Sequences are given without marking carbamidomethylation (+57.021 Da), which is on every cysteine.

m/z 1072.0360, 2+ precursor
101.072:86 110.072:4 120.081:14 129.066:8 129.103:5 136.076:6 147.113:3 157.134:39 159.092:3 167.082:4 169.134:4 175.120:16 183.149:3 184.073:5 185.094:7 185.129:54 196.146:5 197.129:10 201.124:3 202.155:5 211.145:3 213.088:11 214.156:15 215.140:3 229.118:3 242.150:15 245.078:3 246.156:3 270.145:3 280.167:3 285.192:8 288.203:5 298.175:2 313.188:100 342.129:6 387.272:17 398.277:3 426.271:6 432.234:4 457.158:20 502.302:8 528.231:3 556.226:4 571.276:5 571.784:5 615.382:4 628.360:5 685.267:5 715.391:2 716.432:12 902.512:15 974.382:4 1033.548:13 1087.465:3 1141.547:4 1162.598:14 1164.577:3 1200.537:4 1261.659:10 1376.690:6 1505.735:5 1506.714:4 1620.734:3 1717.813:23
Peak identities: y1 +R (175.120) | y2 +I (288.203) | y3 +V (387.272) | y4 +D (502.302) | y5 +I (615.382) | y6 +T (716.432) | y7 +W (902.512) | y8 +M (1033.548) | y9 +E (1162.598) | y10 +V (1261.659) | y11 +D (1376.690) | y12 +E (1505.735) | y14 +PD (1717.813) | b2 +AL (185.129) | b3 +Q (313.188) | b4 +I (426.271) | a2 (157.134) | a3 (285.192) | a4 (398.277) | int. IP-CO (183.149) | int. PD-CO (185.094) | int. TI-H2O (197.129) | int. VE-CO (201.124) | int. IP (211.145) | int. PD (213.088) | int. LQ-CO (214.156) | int. TI (215.140) | int. VE (229.118) | int. LQ (242.150) | int. DE (245.078) | int. PDE (342.129) | int. PDED (457.158) | int. PDEDV (556.226) | int. PDEDVE (685.267) | imm(Q) (101.072) | imm(W) (159.092)
Hits:
- ALQIPDEDVEMWTIDVIR (confidence 99%)
Elemental formula: C95H151N23O31S; Monoisotopic mass: 2142.0667 Da; Precursor mass error: -4.3 ppm; Share of listed intensity explained: 81%; Cleavages seen: 15 of 17; Protein: Eukaryotic translation initiation factor 3 subunit M (NCU02813, Q7SEK1); Order taken from the database: A1-L2, P5-D6

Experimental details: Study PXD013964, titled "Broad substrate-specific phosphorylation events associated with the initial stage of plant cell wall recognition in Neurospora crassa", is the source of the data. The sample is from Neurospora crassa. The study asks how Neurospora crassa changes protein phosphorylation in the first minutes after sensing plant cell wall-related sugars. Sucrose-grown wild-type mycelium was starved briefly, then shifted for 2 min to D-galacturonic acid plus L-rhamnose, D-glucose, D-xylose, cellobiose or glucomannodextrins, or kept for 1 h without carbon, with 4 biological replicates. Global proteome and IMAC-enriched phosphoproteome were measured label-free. Experimental condition: strain: FGSC 2489; genotype: wild type; medium: Vogel's salts, pre-grown on 2% sucrose; treatment: cellobiose; dose: 0.5%; time: 2 minute. Proteolysis was carried out with trypsin. The data come from Q Exactive.